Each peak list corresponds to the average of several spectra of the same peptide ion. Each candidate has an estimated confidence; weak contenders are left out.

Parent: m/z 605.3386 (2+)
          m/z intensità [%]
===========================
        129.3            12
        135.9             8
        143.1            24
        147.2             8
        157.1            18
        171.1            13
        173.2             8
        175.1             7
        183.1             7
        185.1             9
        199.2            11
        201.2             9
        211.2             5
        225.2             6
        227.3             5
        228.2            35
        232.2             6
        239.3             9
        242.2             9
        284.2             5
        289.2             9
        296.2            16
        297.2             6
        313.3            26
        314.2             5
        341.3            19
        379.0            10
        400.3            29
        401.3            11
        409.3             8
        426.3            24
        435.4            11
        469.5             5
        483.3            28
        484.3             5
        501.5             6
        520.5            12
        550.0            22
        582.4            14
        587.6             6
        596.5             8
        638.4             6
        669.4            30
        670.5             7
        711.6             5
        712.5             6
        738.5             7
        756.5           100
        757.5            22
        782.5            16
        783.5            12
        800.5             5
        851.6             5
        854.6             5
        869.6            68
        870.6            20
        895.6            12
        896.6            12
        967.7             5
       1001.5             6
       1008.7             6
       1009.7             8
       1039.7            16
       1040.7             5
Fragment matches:
175.1,y1 +R
232.2,y2 +G
289.2,y3 +G
426.3,y4 +H
483.3,y5 +G
582.4,y6 +V
669.4,y7 +S
756.5,y8 +S
379.0,y8^2+
869.6,y9 +L
435.4,y9^2+
1039.7,y11 +GL
520.5,y11^2+
171.1,b2 +GL
228.2,b3 +G
341.3,b4 +L
409.3,y4-17
738.5,y8-18
851.6,y9-18
211.2,b3-17
143.1,a2
313.3,a4
596.5,precursor-18^2+
484.3,y5 13C
670.5,y7 13C
757.5,y8 13C
870.6,y9 13C
1040.7,y11 13C
Call: GLGLLSSVGHGGR [99%]
PTMs: none; Cleavages seen: 11 of 12

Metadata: Organism(s): Zea mays. Fragment ions were generated by HCD. Fragment m/z values are accurate only to about 0.5.